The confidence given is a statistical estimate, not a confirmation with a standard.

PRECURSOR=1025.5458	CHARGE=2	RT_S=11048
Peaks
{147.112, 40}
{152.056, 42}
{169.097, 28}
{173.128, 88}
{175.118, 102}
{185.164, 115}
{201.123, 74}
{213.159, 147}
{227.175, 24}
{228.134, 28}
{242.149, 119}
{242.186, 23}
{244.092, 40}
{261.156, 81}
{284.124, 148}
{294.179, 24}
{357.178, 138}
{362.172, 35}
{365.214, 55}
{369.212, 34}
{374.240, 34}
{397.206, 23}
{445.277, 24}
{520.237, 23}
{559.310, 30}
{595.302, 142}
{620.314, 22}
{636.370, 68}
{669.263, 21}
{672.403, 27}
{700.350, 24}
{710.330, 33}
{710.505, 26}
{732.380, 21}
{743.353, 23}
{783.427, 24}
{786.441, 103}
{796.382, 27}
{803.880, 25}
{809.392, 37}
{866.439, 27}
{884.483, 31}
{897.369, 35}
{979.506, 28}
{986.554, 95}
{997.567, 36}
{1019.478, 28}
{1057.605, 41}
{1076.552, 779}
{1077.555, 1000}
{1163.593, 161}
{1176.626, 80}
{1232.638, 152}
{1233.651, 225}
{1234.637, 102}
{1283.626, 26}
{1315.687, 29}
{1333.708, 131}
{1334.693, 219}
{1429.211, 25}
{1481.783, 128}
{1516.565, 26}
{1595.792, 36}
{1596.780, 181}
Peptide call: VILQDFTGVPAVVDFAAMR via the M+1 peak
Conf.: 90%
Matched intensity: 55% | Protein's organism: Homo sapiens | Residues the ladder does not order: V1-I2, L3-Q4, D5-F6, G8-V9, A11-V12, F15-M18
Ion assignments:
| m/z | ion |
|---|---|
| 175.118 | y1 |
| 185.164 | a2 |
| 213.159 | b2 |
| 357.178 | int(LQD) |
| 362.172 | int(VDF) |
| 595.302 | y5 |
| 710.330 | y6 |
| 732.380 | y14-NH3^2+ |
| 809.392 | y7 |
| 979.506 | y9 |
| 1076.552 | y10 |
| 1077.555 | y10 isotope |
| 1232.638 | y12 |
| 1233.651 | y12 isotope |
| 1315.687 | y13-H2O |
| 1333.708 | y13 |
| 1595.792 | y15 |

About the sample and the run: Sample origin: Homo sapiens. Recorded for this sample: material: colon mucosal biopsy (sigmoid colon); clinical group: healthy; treatment: snap frozen; time: 0 min before stabilization; method: label-free nanoLC-MS/MS, Q Exactive Plus, positive HCD. Peptides were produced with trypsin as the protease. Ion dissociation was performed by HCD.